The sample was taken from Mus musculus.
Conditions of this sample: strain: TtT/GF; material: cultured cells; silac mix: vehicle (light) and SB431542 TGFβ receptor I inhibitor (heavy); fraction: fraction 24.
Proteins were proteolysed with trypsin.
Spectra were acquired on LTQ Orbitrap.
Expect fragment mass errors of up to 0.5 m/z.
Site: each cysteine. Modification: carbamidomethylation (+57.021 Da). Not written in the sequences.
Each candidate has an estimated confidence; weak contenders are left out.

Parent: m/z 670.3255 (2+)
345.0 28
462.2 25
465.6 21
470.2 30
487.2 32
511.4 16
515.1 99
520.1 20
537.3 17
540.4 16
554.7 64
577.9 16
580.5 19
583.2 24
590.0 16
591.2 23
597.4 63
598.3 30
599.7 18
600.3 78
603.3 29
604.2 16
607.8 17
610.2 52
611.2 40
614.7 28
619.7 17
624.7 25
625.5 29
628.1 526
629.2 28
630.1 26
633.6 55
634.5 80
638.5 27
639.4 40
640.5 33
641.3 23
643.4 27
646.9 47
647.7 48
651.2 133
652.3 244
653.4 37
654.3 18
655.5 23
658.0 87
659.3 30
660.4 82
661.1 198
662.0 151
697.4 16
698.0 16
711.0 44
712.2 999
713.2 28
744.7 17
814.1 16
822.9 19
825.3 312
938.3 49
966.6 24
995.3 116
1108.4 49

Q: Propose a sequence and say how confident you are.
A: ACLGLLPCCNR(+6), probability 0.99

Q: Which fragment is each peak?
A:
m/z 712.2: y5+
m/z 628.1: b6+
m/z 825.3: y6+
m/z 661.1: parent-H2O++
m/z 995.3: y8+
m/z 515.1: b5+
m/z 634.5: y10++
m/z 554.7: y9++
m/z 610.2: b6-H2O+
m/z 1108.4: y9+
m/z 938.3: y7+
m/z 487.2: a5+
m/z 629.2: b6+ iso1
m/z 345.0: b3+
m/z 713.2: y5+ iso1